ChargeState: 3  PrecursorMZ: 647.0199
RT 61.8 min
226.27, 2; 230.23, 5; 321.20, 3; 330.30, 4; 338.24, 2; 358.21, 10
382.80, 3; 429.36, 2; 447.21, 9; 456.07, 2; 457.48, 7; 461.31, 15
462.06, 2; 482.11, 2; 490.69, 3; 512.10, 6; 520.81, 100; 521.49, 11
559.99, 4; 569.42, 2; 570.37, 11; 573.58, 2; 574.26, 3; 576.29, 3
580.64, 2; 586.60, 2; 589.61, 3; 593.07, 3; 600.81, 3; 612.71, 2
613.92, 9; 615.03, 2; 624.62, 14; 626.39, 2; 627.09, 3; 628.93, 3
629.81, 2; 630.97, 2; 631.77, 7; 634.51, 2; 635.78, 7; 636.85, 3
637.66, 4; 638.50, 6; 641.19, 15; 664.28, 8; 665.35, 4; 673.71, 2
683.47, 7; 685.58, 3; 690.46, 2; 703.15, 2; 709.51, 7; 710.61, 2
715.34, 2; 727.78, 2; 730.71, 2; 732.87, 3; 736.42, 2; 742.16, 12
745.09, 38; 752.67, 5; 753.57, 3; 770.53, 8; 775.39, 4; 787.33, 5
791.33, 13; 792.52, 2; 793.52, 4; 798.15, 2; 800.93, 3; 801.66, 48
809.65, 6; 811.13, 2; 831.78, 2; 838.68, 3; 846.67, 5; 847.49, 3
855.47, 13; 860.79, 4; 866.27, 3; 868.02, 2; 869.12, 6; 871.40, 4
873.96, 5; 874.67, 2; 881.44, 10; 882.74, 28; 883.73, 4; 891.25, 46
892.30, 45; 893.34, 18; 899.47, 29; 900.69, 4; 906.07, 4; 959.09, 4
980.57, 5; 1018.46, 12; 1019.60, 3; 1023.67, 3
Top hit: no confident match
Observed mass: 1938.038 Da

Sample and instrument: The study's record names Homo sapiens and Mus musculus. Conditions of this sample: material: sorted blood reticulocytes; method: TMT multiplexed, SPS-MS3 with FAIMS; fraction: BPRP fraction 05. Proteins were digested with trypsin. The peptide ions were fragmented by CID. Fragment masses are of low resolution, good to about 0.5 m/z.